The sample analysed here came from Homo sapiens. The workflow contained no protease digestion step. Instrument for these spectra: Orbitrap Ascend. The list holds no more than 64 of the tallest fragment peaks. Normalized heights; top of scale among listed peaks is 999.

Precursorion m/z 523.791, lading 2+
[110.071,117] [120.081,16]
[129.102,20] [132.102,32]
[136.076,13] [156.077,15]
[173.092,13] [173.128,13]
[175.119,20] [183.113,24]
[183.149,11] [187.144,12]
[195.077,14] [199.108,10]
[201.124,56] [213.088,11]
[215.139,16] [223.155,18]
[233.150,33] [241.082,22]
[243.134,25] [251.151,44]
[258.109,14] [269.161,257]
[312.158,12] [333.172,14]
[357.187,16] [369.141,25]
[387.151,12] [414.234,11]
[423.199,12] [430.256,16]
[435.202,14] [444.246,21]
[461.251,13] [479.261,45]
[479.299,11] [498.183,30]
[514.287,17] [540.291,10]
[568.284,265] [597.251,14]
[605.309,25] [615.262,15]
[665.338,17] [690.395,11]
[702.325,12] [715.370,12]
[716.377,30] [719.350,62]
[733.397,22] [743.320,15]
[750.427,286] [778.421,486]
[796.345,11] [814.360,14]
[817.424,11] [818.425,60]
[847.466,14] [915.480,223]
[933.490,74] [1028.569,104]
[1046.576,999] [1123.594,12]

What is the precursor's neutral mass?
The expression (m/z − 1.00728) × 2 evaluates to 1045.567 Da.

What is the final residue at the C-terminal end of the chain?
Leucine or isoleucine (L/I)

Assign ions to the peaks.
ion	m/z
y1 +L	132.102
y2 +H	269.161
y4 +PI	479.299
y6 +PN	690.395
b3 +REA	357.187
b5 +PN	568.284
b6 +P	665.338
b6^2	333.172
b7 +I	778.421
b8 +H	915.480
y2-18	251.151
a5	540.291
a7	750.427
parent	1046.576
Imm-H	110.071

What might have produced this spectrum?
REAPNPIHL (prob. 0.99)

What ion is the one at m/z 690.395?
Ion y6 is the peak at m/z 690.395: the last 6 residues (PNPIHL), charge 1+.